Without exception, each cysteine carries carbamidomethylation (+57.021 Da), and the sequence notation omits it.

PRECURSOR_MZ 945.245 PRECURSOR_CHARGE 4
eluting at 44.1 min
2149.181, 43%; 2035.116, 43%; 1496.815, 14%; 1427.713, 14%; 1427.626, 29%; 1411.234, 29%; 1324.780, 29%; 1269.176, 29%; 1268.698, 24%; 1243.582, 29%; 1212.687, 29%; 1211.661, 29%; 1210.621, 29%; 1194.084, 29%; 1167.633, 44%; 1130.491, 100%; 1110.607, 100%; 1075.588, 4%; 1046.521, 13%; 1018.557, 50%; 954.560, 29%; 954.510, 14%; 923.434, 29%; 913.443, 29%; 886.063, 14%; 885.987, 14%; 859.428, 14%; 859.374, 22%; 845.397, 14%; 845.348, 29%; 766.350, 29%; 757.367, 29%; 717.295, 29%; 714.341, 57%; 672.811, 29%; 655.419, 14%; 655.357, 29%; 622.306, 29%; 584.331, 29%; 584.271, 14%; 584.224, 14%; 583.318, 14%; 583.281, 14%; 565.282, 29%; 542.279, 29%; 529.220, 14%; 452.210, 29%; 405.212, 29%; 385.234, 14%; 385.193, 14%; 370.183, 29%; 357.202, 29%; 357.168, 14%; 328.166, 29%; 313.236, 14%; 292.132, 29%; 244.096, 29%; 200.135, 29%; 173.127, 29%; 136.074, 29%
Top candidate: ISSNEADQLGDITTLANPQSVEGIIKEFSLQFGKK
Assignment confidence: fairly confident, 90%
Mods: none
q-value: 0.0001
Order not fixed by the main ion series: I1-D7, L9-D11, T13-L15, P18-I24, K26-E27, F28-K35
Peak annotations:
m/z 954.560: y8
m/z 1211.661: y10
m/z 1324.780: y11
m/z 2035.116: y18
m/z 2149.181: y19
m/z 1110.607: y20 2+
m/z 717.295: b7
m/z 845.348: b8
m/z 1130.491: b11
m/z 1243.582: b12
m/z 584.271: b6-H2O
m/z 173.127: a2
m/z 405.212: int. KEF

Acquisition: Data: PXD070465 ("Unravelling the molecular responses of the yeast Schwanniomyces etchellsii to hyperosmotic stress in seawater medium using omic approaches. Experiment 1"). Conditions of this sample: organism: Schwanniomyces etchellsii; strain: CECT 11406; material: yeast cells. The proteins had been digested by trypsin. Instrument | TripleTOF 6600+.